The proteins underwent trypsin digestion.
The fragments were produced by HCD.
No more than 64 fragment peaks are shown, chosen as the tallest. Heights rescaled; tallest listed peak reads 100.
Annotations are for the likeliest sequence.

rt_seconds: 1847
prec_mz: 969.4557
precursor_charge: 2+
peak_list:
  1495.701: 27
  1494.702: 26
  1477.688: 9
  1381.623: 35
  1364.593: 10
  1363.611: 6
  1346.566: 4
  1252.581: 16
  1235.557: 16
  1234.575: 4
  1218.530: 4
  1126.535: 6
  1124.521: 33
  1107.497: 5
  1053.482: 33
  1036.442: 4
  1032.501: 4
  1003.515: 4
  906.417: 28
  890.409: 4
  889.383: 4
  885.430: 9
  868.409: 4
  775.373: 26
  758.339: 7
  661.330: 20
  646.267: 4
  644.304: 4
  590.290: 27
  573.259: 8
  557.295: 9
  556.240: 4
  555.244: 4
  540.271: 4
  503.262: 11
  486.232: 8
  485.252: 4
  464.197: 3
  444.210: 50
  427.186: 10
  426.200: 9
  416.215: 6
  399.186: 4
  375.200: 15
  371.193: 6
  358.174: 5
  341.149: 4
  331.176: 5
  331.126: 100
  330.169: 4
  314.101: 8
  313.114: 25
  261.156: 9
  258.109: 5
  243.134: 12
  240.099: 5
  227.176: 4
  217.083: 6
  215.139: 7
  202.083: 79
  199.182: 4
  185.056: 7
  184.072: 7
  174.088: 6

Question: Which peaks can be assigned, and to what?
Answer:
261.16: y(2) +NK
375.20: y(3) +N
503.26: y(4) +Q
590.29: y(5) +S
661.33: y(6) +A
775.37: y(7) +N
906.42: y(8) +M
1053.48: y(9) +F
1124.52: y(10) +A
1252.58: y(11) +Q
1381.62: y(12) +E
1494.70: y(13) +I
202.08: b(2) +NS
331.13: b(3) +E
444.21: b(4) +I
557.30: b(5) +I
885.43: b(8) +EQA
1032.50: b(9) +F
358.17: y(3)-NH3
485.25: y(4)-H2O
486.23: y(4)-NH3
573.26: y(5)-NH3
644.30: y(6)-NH3
758.34: y(7)-NH3
889.38: y(8)-NH3
1107.50: y(10)-NH3
1234.58: y(11)-H2O
1235.56: y(11)-NH3
1363.61: y(12)-H2O
1364.59: y(12)-NH3
1477.69: y(13)-NH3
184.07: b(2)-H2O
185.06: b(2)-NH3
313.11: b(3)-H2O
314.10: b(3)-NH3
426.20: b(4)-H2O
427.19: b(4)-NH3
540.27: b(5)-NH3
868.41: b(8)-NH3
174.09: a(2)
416.22: a(4)
199.18: internal II-CO
215.14: internal EI-CO
217.08: internal SE
227.18: internal II
240.10: internal EQ-H2O
243.13: internal EI
258.11: internal EQ
330.17: internal SEI
371.19: internal IEQ
464.20: internal AFMN
1495.70: y(13) isotope

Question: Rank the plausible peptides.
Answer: NSEIIEQAFMNASQNNK
Match confidence: very strong, 99%

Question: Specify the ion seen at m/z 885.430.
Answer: Peak m/z 885.430 -> b(8): the first 8 residues (NSEIIEQA), charge 1+.

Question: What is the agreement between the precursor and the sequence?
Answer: The calculated m/z is 969.4547, so the error is +1.0 ppm.